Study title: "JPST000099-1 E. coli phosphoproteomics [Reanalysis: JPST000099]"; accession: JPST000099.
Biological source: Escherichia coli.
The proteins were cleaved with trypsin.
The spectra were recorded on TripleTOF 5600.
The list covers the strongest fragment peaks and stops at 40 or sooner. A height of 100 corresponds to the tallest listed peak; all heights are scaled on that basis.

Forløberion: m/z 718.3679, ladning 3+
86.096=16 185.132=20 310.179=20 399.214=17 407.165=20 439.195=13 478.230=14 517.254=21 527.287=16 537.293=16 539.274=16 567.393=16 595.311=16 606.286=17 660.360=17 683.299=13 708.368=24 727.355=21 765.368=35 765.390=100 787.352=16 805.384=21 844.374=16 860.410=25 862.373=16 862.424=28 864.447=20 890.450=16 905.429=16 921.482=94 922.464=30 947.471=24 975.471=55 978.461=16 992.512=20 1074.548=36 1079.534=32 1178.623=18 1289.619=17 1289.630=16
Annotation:
- 310.179: y2 +YK
- 537.293: y4 +NL
- 708.368: y6 +NG
- 765.390: y7 +G
- 864.447: y8 +V
- 921.482: y9 +G
- 992.512: y10 +A
- 1079.534: y11 +S
- 1178.623: y12 +V
- 185.132: b2 +AL
- 527.287: b6
- 805.384: b8 +YD
- 975.471: b10 +GI
- 1074.548: b11 +V
- 1289.630: b14 +SAG
- 787.352: b8-H2O
- 844.374: b9-H2O
- 86.096: imm(L/I)
Potential peptides:
* ALVDAGYDGIVSAGVGNGNLYK [0.99]
PTMs: none
Formula: C95H149N25O32
Explained intensity: 57%
Cleavages seen: 12 of 21
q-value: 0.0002
Stretches of unproven order: A1-L2, V3-G6, Y7-D8, G9-I10, N17-G18, N19-L20, Y21-K22